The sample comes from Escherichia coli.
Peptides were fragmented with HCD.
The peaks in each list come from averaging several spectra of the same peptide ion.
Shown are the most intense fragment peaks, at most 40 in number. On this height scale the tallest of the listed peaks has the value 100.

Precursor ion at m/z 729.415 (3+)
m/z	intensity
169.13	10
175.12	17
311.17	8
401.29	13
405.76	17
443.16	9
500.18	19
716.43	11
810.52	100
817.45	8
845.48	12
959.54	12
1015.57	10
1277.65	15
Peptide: GLVDRLYAASSSGVPVNLLVR, fairly high, 90%
Modified residues: none
Formula: C97H164N28O29
Monoisotopic mass: 2185.2219 Da
Cleavages seen: 5 of 20
Protein match: Polyphosphate kinase (ppk, P0A7B1)
Location: 544-564
Explained peaks: 810.52 -> y7 | 175.12 -> y1 | 405.76 -> y7++ | 1277.65 -> b13 | 959.54 -> b9 | 311.17 -> int(PVN) | 817.45 -> b7